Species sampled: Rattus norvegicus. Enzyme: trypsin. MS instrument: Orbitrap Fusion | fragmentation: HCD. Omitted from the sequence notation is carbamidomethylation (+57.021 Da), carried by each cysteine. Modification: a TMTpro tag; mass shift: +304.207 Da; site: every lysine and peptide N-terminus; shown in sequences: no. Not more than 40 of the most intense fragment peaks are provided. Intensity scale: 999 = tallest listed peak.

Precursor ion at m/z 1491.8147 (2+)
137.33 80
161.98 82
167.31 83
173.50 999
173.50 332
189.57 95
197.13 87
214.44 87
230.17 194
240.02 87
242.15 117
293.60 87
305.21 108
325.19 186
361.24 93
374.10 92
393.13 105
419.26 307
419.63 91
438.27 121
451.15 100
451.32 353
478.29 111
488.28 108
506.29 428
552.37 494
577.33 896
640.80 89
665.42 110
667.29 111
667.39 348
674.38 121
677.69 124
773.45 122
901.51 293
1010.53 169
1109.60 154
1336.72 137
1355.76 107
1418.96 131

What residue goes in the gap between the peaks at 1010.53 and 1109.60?
The two peaks differ by 99.07; this matches valine (V), residue mass 99.07.

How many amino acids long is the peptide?
Peptide length = 21 residues.

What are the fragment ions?
* 197.13 = internal PV
* 242.15 = internal QI
* 305.21 = cleaved tag
* 325.19 = internal PVQ
* 419.26 = b1
* 438.27 = internal PVQI
* 451.32 = y1
* 478.29 = a2
* 488.28 = b2-H2O
* 506.29 = b2
* 552.37 = y2
* 577.33 = b3
* 667.39 = y3
* 674.38 = b4
* 773.45 = b5
* 901.51 = b6
* 1010.53 = y6
* 1109.60 = y7
* 1336.72 = y9

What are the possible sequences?
NSAPVQILQEYVNLVEDVDTK, probability 0.99

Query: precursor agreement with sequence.
m/z (calc) = 1491.8176; error = -1.9 ppm.

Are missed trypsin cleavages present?
No, none.

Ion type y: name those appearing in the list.
y1, y2, y3, y6, y7 and y9.

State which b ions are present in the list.
b1, b2, b3, b4, b5 and b6.